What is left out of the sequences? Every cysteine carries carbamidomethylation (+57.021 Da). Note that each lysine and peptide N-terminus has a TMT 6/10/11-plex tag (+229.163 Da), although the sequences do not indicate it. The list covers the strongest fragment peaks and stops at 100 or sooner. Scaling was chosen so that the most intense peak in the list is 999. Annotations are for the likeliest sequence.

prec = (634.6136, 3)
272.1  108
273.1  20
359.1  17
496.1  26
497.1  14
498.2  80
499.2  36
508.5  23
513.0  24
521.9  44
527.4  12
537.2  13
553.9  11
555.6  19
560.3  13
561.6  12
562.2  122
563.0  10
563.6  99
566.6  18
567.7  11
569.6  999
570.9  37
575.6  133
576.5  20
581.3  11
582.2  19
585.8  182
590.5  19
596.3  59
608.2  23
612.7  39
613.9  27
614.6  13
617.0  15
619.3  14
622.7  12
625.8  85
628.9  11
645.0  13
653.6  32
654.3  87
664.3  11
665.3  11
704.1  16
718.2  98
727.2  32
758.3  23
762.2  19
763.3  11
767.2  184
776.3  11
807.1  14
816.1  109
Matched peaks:
- y2, 272.1
- y4, 498.2
- b2, 496.1
- b11 2+, 816.1
- b7-H3PO4 2+, 521.9
- b9-H3PO4 2+, 653.6
- b11-H3PO4 2+, 767.2
- b7-NH3 2+ or b7-H2O 2+, 562.2
- y4 13C, 499.2
Possible peptides:
  EHPHSRS[Phospho]PS[Phospho]PEPR, 0.65
  EHPHS[Phospho]RSPS[Phospho]PEPR, 0.35
Too few site-determining ions to place the modification firmly.
Source protein: Tight junction protein 2 (TJP2, Q9UDY2)
Location: 288-300
Taxon: Homo sapiens
Neutral mass: 1900.819 Da

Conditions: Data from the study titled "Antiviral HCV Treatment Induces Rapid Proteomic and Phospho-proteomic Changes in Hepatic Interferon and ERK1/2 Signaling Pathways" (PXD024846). The sample was prepared from Homo sapiens. The sample: material: liver biopsy; clinical group: chronic hepatitis C virus infection; treatment: before and after direct-acting antiviral therapy mixed in TMT plex. Acquisition instrument: Orbitrap Fusion. Expect fragment mass errors of up to 0.5 m/z.